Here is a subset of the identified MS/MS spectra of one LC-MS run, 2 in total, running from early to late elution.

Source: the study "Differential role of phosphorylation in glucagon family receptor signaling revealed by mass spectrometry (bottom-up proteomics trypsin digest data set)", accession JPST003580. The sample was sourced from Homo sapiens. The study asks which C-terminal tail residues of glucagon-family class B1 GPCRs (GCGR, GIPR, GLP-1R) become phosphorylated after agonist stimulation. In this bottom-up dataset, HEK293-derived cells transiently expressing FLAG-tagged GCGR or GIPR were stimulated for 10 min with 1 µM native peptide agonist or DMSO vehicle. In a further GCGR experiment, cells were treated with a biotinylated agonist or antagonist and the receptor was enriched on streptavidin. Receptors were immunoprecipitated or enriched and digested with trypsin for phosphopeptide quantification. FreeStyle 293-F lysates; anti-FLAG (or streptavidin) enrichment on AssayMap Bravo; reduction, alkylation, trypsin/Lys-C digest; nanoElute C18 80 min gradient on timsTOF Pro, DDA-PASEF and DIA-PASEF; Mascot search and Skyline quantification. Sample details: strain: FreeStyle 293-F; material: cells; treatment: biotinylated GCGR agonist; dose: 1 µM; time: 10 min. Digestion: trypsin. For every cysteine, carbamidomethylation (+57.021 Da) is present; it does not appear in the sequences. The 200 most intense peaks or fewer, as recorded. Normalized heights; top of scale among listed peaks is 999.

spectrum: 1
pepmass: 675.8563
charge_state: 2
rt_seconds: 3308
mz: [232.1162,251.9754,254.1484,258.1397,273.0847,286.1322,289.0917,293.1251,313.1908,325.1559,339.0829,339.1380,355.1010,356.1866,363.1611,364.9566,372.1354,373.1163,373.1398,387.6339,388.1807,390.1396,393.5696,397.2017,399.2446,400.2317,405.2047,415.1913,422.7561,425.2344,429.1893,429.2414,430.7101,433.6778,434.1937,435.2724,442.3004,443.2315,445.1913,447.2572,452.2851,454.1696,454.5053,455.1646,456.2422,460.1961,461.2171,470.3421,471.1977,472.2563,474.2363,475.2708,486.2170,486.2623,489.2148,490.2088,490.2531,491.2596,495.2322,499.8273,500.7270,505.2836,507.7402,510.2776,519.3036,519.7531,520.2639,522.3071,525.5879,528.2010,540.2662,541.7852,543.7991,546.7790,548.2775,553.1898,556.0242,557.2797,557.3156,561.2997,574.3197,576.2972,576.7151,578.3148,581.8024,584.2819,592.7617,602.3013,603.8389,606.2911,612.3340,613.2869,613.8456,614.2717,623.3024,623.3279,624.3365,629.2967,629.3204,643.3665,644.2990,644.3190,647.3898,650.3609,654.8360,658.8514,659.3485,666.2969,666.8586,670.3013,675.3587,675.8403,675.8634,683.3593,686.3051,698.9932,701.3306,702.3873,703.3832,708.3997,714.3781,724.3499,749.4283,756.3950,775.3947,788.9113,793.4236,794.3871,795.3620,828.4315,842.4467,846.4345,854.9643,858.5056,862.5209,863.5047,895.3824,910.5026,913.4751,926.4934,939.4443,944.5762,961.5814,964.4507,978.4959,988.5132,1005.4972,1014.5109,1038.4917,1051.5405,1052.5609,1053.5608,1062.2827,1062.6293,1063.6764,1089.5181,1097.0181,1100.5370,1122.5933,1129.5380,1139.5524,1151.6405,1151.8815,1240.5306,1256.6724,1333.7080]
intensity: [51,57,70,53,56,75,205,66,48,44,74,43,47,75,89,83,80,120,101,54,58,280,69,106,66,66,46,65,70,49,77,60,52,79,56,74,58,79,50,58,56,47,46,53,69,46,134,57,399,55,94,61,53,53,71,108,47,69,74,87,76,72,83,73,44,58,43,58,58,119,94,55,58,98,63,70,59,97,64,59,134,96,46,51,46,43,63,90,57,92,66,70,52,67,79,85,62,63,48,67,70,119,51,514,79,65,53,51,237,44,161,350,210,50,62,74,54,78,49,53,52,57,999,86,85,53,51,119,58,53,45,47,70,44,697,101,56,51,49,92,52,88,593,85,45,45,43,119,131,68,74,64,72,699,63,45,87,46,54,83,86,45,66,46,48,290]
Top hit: CQTVIVQSFLR
How sure: high, 99%
Intensity explained: 36%
Assignments:
ion	m/z
y3	435.2724
y4	522.3071
y5	650.3609
y6	749.4283
y7	862.5209
y8	961.5814
y9	1062.6293
b2	289.0917
b3	390.1396
b4	489.2148
b5	602.3013
y4-17	505.2836
y7-18(2+)	422.7561
b3-18	372.1354
b3-17	373.1163
b4-18	471.1977
b5-18	584.2819
b6-18	683.3593
a4	461.2171
parent-18(2+)	666.8586
parent(2+)	675.8634

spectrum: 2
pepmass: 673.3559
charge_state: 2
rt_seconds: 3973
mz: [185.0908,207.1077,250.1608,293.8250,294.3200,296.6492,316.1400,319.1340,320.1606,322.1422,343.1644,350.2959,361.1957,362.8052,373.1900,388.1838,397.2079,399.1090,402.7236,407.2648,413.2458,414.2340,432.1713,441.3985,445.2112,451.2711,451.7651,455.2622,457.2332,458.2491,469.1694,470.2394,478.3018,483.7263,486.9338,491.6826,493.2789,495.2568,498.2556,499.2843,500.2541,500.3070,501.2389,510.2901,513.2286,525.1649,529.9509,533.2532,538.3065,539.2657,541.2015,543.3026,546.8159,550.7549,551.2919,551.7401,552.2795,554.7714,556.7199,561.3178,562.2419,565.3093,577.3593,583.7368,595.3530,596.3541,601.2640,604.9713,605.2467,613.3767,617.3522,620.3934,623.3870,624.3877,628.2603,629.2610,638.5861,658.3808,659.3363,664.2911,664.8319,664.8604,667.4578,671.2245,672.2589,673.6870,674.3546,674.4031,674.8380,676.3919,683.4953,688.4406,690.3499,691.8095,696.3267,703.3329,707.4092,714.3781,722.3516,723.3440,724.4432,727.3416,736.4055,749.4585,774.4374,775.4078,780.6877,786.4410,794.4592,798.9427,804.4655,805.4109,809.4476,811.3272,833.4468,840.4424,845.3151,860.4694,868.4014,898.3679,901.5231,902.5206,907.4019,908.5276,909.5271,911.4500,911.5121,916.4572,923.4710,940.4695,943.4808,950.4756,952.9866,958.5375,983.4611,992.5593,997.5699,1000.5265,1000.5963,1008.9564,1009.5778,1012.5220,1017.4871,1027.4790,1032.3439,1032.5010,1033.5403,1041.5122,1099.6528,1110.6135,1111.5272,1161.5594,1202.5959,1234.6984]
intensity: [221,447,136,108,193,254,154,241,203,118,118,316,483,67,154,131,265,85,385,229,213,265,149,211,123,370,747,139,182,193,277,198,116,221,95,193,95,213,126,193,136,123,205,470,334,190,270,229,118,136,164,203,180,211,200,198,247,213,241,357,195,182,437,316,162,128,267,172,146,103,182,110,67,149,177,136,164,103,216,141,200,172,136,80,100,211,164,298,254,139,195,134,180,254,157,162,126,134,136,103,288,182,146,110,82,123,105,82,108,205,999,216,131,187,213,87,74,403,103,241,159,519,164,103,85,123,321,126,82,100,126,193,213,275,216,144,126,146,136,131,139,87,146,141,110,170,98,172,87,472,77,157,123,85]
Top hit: [-17.0265]-QYIGPPSAAAIFK
How sure: fairly high, 90%
Intensity explained: 8%
Assignments:
ion	m/z
y3	407.2648
y4	478.3018
y7	707.4092
y8	804.4655
y9	901.5231
y10	958.5375
y12	1234.6984
b3	388.1838
b4	445.2112
y8-18	786.4410
parent-17(2+)	664.8604